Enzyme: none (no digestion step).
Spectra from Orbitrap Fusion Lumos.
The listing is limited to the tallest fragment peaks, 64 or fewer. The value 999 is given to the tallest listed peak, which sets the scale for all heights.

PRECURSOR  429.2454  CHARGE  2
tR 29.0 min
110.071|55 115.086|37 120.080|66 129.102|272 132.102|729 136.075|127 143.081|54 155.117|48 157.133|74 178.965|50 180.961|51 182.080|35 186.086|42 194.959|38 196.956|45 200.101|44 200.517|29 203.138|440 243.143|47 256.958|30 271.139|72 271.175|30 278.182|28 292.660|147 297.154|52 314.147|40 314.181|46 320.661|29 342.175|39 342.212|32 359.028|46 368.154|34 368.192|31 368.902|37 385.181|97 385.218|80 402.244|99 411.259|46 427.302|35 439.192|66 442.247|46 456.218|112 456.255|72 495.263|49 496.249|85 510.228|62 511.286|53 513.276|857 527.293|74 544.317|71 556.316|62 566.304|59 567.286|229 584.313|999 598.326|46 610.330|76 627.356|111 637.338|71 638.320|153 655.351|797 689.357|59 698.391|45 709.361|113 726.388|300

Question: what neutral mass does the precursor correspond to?
856.476 Da, obtained as 2 × (m/z − 1.00728).

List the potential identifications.
  KANAQAAAL (confident, 99%)

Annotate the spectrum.
115.086 internal AA-CO
132.102 y(1)
143.081 internal AA
186.086 internal AN
200.101 internal AQ
203.138 y(2)
271.139 internal AQA
292.660 b(6)²⁺
297.154 b(3)-NH3
314.147 internal NAQ
314.181 b(3)
342.175 internal AQAA
368.192 b(4)-NH3
385.181 internal ANAQ
385.218 b(4)
495.263 b(5)-H2O
496.249 b(5)-NH3
513.276 b(5)
556.316 a(6)
566.304 b(6)-H2O
567.286 b(6)-NH3
584.313 b(6)
627.356 a(7)
637.338 b(7)-H2O
638.320 b(7)-NH3
655.351 b(7)
698.391 a(8)
709.361 b(8)-NH3
726.388 b(8)

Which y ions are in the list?
y1 and y2.

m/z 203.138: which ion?
The peak at m/z 203.138 is the ion y(2), which here means the last 2 residues (AL), charge 1+.

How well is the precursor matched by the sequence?
Error -0.5 ppm vs. calculated m/z 429.2456.